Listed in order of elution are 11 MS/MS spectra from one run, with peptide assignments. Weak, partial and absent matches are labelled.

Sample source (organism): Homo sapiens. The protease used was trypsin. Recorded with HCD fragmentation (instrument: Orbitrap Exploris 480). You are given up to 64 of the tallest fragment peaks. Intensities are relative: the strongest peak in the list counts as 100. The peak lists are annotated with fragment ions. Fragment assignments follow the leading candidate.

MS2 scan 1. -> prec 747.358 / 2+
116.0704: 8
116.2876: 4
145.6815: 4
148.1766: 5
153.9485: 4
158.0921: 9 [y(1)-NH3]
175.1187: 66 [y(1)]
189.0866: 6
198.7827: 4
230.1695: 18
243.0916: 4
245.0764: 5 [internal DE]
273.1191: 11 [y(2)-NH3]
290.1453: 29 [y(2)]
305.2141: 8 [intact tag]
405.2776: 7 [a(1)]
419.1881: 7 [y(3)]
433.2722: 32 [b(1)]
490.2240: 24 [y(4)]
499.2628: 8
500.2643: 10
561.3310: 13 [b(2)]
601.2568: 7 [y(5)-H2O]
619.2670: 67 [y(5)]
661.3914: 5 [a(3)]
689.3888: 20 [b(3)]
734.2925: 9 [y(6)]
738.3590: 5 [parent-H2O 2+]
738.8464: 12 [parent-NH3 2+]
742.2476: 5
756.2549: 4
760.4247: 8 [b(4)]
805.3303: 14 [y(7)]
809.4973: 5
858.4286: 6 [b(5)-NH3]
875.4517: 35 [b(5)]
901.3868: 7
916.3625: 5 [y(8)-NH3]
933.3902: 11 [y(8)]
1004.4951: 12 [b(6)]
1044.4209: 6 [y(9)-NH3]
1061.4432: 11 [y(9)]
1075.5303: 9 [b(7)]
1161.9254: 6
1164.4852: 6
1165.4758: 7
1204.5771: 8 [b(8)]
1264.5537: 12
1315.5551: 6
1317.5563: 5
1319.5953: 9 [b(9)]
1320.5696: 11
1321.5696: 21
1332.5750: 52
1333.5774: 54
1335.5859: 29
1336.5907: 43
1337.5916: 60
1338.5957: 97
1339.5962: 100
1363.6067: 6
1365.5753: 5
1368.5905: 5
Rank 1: [TMTpro]-QQQADEAEDR
How sure: high, 99%
Observed mass: 1492.701 Da

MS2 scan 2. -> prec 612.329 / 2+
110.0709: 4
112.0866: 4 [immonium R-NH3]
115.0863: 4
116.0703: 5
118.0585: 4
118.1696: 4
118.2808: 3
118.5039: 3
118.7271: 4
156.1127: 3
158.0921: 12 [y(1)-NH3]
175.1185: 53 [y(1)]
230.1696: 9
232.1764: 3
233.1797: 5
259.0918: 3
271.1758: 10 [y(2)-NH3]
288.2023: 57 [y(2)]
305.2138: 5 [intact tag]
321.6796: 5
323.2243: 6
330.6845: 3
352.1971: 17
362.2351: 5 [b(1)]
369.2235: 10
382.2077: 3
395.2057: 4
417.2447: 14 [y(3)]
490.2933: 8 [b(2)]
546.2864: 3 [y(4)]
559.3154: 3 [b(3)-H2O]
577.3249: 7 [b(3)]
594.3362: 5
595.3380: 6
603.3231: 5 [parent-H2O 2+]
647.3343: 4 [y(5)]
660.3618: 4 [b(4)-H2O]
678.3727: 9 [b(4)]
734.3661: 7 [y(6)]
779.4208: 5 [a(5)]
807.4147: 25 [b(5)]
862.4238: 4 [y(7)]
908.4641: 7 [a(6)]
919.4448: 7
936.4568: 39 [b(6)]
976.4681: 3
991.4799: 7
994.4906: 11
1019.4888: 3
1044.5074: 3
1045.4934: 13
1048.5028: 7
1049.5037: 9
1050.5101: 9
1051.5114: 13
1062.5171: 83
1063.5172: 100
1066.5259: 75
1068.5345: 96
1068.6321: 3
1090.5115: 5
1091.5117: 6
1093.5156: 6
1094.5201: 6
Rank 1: [TMTpro]-GQSTEELR
How sure: high, 99%
Observed mass: 1222.643 Da

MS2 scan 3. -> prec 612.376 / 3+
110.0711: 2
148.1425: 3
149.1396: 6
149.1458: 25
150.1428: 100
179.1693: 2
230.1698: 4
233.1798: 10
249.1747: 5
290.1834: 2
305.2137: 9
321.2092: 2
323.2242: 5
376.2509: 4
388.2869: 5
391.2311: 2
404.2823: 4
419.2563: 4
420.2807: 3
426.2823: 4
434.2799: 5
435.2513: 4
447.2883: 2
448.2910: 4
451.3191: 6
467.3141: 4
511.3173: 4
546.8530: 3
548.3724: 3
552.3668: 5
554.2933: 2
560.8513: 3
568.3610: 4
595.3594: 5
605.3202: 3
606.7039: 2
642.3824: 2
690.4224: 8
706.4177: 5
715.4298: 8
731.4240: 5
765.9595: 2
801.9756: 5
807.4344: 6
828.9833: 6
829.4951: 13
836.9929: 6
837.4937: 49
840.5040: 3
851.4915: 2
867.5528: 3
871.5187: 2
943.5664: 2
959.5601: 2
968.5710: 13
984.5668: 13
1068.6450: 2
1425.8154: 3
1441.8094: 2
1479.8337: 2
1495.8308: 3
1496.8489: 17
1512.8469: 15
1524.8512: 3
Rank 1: no reliable match
Observed mass: 1834.106 Da

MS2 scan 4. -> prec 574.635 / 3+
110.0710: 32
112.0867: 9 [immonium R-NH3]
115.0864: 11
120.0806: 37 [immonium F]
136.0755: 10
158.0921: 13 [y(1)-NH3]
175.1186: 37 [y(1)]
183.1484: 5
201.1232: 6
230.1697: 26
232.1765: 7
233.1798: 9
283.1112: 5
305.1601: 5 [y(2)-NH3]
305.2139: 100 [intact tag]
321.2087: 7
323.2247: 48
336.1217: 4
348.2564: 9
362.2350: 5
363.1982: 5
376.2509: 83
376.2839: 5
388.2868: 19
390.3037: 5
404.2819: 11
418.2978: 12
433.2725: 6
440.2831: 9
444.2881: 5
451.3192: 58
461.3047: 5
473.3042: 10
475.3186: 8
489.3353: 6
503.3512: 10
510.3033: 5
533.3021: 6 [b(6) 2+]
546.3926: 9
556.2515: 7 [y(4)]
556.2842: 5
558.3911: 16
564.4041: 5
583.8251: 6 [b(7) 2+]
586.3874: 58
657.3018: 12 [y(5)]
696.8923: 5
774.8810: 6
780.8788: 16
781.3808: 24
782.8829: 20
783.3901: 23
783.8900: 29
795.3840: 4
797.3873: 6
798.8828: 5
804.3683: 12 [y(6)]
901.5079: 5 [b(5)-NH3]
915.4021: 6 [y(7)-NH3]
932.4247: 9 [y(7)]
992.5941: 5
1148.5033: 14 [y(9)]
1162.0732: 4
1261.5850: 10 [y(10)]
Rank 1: [TMTpro]-RISEQFTAM[Dioxidation]FR
How sure: fairly high, 85%
Observed mass: 1720.883 Da

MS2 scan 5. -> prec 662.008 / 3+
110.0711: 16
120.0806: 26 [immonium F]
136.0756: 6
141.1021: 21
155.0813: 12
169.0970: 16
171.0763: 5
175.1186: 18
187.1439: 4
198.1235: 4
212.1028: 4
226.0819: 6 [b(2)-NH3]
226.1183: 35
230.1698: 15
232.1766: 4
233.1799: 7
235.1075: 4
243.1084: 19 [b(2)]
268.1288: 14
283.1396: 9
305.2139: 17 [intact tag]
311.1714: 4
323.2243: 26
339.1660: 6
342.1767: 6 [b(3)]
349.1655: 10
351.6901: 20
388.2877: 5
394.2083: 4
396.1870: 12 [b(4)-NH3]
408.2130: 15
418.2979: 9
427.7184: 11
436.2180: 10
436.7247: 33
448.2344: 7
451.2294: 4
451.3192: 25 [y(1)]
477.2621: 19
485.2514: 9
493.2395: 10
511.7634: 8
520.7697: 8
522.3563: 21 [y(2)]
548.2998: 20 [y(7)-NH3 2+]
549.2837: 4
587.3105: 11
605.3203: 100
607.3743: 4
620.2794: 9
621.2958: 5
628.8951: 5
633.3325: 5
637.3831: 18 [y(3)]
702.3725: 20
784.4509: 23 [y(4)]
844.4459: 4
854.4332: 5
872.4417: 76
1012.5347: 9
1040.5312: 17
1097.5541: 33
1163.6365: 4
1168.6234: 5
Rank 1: NQVAM[Oxidation]NPTNTIFDAK[TMTpro]
How sure: low, 60%
Close rivals: NQVAMNP[Oxidation]TNTIFDAK[TMTpro] - very low, 30%
The doubt is over which residue is modified.
Observed mass: 1983.002 Da

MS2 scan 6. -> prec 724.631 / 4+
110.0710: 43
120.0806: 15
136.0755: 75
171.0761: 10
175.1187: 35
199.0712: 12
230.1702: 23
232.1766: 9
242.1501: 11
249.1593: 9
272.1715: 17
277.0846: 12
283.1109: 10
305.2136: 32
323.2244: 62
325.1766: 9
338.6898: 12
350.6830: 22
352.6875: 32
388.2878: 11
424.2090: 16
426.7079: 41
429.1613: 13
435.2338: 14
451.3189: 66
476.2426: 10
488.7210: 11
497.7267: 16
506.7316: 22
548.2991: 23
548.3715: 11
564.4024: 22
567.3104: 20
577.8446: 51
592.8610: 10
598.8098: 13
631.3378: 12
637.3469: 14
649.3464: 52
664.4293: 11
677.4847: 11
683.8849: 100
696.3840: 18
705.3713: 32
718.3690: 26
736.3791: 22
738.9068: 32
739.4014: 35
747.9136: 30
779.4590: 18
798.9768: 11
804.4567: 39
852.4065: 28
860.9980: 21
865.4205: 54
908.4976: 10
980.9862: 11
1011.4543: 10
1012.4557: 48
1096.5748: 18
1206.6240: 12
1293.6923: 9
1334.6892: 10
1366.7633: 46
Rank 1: unassigned
Observed mass: 2894.495 Da

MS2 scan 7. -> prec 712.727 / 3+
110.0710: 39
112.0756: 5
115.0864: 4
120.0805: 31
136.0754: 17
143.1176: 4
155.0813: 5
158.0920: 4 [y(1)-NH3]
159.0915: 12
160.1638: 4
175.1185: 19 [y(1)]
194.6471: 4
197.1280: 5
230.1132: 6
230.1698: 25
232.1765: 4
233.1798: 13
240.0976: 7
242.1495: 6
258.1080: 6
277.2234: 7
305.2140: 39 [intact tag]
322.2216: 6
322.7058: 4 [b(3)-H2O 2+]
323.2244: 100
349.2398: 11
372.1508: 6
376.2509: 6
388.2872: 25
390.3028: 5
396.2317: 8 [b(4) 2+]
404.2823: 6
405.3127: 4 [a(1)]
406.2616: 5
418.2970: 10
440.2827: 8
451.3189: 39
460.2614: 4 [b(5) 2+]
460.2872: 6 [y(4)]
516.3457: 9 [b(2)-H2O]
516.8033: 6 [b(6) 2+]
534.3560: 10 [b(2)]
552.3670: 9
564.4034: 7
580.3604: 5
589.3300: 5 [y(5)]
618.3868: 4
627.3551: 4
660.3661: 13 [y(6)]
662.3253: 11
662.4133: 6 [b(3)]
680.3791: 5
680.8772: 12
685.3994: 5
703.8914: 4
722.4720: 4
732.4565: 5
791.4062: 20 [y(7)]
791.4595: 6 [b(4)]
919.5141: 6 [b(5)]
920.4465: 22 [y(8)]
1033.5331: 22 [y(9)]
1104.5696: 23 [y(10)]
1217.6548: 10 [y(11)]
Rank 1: K[TMTpro]TQEQLALEMAELTAR
How sure: medium, 65%
Close rivals: [TMTpro]-KTQEQLALEMAELTAR - very low, 30%
The doubt is over which residue is modified.
Observed mass: 2135.159 Da

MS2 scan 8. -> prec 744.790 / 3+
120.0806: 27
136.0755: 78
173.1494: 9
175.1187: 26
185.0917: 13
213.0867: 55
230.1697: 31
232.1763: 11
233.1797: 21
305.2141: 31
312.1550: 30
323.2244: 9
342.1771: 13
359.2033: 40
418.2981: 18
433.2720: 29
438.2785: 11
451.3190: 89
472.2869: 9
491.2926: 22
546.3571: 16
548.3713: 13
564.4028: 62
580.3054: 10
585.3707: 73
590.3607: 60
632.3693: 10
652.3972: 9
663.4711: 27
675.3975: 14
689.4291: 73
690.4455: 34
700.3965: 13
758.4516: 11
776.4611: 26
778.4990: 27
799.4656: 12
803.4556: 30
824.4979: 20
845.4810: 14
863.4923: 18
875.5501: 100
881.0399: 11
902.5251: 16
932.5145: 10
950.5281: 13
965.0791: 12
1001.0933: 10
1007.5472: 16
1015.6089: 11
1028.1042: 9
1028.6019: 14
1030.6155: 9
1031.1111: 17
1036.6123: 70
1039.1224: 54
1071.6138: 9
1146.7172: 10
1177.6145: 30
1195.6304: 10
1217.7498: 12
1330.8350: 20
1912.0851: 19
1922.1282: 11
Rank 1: not identified
Observed mass: 2231.348 Da

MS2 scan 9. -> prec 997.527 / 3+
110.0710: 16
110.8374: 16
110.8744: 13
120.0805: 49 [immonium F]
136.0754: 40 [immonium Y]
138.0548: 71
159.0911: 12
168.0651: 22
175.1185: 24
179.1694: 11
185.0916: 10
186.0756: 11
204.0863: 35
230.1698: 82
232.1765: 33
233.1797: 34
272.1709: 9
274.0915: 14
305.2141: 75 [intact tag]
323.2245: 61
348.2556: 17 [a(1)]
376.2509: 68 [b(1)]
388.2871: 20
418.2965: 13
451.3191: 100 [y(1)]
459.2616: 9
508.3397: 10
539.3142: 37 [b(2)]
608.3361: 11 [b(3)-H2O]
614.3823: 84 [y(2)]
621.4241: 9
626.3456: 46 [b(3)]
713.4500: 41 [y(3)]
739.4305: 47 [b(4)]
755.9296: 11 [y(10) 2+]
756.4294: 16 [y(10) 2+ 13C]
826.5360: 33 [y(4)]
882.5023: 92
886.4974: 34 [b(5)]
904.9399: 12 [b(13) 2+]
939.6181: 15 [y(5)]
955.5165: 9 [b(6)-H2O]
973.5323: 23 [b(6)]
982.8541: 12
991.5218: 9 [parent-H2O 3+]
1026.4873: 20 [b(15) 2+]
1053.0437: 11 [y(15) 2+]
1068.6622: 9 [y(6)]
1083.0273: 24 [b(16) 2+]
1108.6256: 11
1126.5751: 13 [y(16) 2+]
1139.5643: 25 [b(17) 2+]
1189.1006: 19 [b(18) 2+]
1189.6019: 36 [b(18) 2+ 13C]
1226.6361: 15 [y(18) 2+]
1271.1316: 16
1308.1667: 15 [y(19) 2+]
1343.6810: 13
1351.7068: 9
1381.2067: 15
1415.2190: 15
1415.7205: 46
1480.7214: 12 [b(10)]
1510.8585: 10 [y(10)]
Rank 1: [TMTpro]-AYSLFSYNTQ[Deamidated]GRDNELLVYK[TMTpro]
How sure: low, 55%
Close rivals: [TMTpro]-AYSLFSYN[Deamidated]TQGRDNELLVYK[TMTpro] - low, 40%
The doubt is over which residue is modified.
Observed mass: 2989.559 Da

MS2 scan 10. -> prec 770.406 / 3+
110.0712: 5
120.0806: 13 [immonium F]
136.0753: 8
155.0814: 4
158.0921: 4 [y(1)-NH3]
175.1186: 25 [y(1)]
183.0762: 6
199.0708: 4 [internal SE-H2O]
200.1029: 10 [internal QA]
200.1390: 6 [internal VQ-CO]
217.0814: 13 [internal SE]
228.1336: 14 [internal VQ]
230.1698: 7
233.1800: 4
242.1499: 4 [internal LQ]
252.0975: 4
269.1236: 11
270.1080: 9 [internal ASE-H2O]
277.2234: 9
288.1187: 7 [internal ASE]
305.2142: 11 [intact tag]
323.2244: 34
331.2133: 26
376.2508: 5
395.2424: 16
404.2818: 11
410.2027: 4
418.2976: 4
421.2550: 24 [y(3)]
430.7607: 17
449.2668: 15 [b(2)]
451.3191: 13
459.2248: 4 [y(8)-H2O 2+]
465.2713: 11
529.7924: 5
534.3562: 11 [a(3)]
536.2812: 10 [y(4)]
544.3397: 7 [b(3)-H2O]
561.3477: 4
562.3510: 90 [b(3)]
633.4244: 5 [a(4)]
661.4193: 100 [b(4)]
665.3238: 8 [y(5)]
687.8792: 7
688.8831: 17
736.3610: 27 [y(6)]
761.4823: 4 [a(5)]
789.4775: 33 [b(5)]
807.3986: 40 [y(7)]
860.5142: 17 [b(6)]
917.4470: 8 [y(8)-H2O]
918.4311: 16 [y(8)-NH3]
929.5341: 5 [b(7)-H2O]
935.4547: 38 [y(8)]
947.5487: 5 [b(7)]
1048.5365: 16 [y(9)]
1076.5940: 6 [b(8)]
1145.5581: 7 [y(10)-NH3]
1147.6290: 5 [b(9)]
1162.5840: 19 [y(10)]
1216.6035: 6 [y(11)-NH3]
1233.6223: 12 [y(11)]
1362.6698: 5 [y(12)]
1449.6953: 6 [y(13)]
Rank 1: [TMTpro]-GSLVQASEANLQAAQ[Deamidated]DFVR
How sure: high, 99%
Observed mass: 2308.196 Da

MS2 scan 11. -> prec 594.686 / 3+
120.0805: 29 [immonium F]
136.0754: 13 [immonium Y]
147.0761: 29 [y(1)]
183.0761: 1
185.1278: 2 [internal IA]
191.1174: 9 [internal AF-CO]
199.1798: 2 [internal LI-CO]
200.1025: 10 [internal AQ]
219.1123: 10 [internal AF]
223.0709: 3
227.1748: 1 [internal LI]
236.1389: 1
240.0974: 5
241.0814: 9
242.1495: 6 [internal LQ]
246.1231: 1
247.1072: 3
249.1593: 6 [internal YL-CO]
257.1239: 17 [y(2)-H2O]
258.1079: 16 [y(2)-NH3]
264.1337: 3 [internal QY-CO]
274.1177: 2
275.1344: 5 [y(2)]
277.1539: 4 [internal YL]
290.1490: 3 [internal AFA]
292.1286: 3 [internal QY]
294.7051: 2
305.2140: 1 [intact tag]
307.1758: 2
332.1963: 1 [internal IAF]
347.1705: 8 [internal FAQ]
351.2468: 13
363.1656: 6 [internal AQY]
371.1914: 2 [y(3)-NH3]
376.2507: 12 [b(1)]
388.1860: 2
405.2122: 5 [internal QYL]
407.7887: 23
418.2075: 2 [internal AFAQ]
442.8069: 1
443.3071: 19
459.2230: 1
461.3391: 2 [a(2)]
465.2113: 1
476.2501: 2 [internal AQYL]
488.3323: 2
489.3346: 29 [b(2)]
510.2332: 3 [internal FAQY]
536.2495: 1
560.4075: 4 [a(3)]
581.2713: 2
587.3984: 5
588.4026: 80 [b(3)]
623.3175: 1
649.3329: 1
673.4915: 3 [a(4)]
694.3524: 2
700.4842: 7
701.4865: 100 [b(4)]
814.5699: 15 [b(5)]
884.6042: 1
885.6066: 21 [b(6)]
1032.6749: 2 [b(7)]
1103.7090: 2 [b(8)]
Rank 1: [TMTpro]-ALVLIAFAQYLQQ
How sure: high, 99%
Observed mass: 1781.036 Da